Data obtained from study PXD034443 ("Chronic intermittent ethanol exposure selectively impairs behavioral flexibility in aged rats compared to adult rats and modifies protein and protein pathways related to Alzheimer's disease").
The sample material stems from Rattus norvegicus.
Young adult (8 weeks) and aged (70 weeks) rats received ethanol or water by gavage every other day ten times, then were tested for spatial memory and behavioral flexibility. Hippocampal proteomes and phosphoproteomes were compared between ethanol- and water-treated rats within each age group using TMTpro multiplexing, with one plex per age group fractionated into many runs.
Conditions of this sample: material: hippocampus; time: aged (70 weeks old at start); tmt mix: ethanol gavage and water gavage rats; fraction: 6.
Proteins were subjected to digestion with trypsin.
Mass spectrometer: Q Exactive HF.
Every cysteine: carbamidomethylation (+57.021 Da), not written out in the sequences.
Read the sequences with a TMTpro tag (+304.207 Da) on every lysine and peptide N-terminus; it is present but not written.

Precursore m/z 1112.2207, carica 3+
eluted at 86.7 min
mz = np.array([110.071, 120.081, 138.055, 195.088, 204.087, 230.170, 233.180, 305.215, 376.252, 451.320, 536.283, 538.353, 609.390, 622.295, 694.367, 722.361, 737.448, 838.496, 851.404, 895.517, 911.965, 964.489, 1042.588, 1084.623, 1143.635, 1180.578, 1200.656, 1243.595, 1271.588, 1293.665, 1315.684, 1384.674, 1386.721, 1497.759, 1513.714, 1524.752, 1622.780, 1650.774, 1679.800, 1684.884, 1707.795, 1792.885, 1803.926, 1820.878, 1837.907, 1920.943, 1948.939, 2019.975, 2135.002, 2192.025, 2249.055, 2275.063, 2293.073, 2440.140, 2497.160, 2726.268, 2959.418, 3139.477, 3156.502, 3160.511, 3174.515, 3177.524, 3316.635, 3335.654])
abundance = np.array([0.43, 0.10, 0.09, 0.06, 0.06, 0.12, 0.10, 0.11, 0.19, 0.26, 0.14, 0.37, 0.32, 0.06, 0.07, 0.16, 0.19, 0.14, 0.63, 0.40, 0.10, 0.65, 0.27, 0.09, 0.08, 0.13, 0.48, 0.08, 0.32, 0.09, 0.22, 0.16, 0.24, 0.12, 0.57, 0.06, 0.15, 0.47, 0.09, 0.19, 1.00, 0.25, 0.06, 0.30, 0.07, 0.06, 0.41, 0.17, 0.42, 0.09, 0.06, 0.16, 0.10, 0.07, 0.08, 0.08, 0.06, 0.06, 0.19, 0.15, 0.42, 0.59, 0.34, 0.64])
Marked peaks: y1 (451.320), y2 (538.353), y3 (609.390), y4 (737.448), y5 (838.496), y6 (895.517), y7 (1042.588), y8 (1143.635), y9 (1200.656), y10 (1315.684), y11 (1386.721), y14 (1684.884), y23 (2959.418), b1 (376.252), b2 (536.283), b3 (722.361), b4 (851.404), b5 (964.489), b7 (1271.588), b8 (1384.674), b9 (1513.714), b10 (1650.774), b11 (1707.795), b12 (1820.878), b13 (1948.939), b14 (2019.975), b15 (2135.002), b16 (2192.025), b17 (2293.073), b18 (2440.140), b19 (2497.160), b21 (2726.268), y12-17 (1497.759), y15-18 (1803.926), b17-18 (2275.063), a3 (694.367), a7 (1243.595), a10 (1622.780), a11 (1679.800), a12 (1792.885), a13 (1920.943), internal-HG (195.088), H immonium (110.071), F immonium (120.081), whole tag (305.215)
Best match: ACWELFCLEHGIQADGTFGTQASK
Probability: 0.99
Lower-ranked matches: none in contention
Mods: only the fixed ones
Formula: C135[13C]14H226N34[15N]4O44S2
Monoisotopic mass: 3333.6408 Da
Bonds covered: 22 of 23
Measured neutral mass: 3333.640 Da
Specificity: one end was not made by the enzyme